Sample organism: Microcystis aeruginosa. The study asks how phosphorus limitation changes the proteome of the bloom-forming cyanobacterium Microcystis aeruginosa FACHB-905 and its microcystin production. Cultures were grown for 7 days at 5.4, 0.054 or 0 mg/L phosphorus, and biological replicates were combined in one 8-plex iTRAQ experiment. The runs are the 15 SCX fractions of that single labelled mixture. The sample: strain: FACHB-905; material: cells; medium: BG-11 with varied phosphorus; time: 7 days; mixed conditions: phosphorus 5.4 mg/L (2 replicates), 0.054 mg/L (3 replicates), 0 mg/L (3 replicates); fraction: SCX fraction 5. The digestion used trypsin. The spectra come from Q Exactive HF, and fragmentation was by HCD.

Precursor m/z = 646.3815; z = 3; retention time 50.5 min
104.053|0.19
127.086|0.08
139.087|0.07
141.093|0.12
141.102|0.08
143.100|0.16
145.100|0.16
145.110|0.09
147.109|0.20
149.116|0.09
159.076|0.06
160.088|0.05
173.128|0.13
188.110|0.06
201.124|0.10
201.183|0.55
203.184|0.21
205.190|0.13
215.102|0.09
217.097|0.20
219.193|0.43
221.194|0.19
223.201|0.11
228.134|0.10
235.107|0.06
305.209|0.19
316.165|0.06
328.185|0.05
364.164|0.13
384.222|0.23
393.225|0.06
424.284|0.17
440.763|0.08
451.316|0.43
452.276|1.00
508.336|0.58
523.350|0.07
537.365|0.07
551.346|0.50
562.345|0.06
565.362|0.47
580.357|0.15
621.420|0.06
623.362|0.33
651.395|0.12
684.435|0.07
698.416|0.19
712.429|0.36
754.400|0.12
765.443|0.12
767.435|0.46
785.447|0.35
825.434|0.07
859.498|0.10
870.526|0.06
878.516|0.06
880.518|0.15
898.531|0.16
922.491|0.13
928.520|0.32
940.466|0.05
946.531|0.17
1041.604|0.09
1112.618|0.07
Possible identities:
* [+304.2054]-FIFFSILNAEK[+304.2054], 0.99
Modified residues: an iTRAQ 8-plex tag on the N-terminus and an iTRAQ 8-plex tag on K11 | Elemental formula: C80[13C]14H145N19[15N]2O22 | Calculated monoisotopic mass: 1936.1283 Da | Precursor mass error: -2.9 ppm | Share of listed intensity explained: 34% | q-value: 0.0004 | Protein match: Chaperon-like protein for quinone binding in photosystem II (MAE_06730, B0JPI4) | Residues whose order the peaks leave open: none
Annotation: y1 at 451.316, y2 at 580.357, y3 at 651.395, y4 at 765.443, y5 at 878.516, b1 at 452.276, b2 at 565.362, b3 at 712.429, b4 at 859.498, b5 at 946.531, y2-H2O at 562.345, b5-H2O at 928.520, b6-H2O at 1041.604, a1 at 424.284, a2 at 537.365, a3 at 684.435, intact tag at 305.209